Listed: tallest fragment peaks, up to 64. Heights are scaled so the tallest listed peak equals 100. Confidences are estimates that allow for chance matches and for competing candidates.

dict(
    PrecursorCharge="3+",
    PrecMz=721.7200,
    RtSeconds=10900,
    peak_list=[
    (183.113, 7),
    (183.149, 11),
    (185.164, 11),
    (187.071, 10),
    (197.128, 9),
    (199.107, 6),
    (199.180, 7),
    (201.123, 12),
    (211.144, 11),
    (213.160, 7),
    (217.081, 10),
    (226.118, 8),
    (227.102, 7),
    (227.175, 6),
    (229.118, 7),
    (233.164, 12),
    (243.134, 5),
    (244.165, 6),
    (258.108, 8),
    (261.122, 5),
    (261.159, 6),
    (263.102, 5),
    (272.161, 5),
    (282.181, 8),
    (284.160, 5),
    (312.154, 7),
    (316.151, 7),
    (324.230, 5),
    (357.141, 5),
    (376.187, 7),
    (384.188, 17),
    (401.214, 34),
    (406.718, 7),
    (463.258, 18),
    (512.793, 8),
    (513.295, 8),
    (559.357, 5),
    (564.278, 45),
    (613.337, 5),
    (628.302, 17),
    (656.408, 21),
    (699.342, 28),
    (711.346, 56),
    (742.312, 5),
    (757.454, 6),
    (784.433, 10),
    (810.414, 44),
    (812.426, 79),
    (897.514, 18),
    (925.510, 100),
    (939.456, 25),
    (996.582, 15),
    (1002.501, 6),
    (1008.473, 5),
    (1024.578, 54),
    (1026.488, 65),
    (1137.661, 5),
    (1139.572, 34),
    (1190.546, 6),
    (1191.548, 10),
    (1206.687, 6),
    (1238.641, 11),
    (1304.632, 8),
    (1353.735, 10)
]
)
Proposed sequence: VRAEGDALLVLSEVFYPER
Est. probability: 99%
Lower-ranked matches: none
PTMs: none | Error: +0.5 ppm | Protein: YfhO family protein (CT2205, Q8KAF7) | Taxon: Chlorobaculum tepidum | Order not shown by the fragments: V1-D6, P17-R19
Fragment matches:
m/z 401.21: y3+
m/z 564.28: y4+
m/z 711.35: y5+
m/z 810.41: y6+
m/z 939.46: y7+
m/z 1026.49: y8+
m/z 1139.57: y9+
m/z 1238.64: y10+
m/z 628.30: b6+
m/z 699.34: b7+
m/z 812.43: b8+
m/z 406.72: b8++
m/z 925.51: b9+
m/z 463.26: b9++
m/z 1024.58: b10+
m/z 512.79: b10++
m/z 1137.66: b11+
m/z 1353.74: b13+
m/z 384.19: y3-NH3+
m/z 1008.47: y8-H2O+
m/z 1206.69: b12-H2O+
m/z 784.43: a8+
m/z 897.51: a9+
m/z 996.58: a10+
m/z 183.11: LS-H2O internal
m/z 185.16: LV-CO internal
m/z 187.07: EG internal
m/z 199.11: PE-CO internal
m/z 199.18: LL-CO internal
m/z 201.12: LS internal
m/z 213.16: LV internal
m/z 217.08: SE internal
m/z 227.10: PE internal
m/z 227.18: LL internal
m/z 229.12: EV internal
m/z 258.11: AEG internal
m/z 261.12: YP internal
m/z 316.15: SEV internal
m/z 376.19: EVF internal
m/z 513.30: b10++ M+1

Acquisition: This one is from Chlorobaculum tepidum TLS. Sample conditions: material: whole cell lysate; time: 20 hours post incubation. The proteins had been digested by trypsin. These are HCD spectra.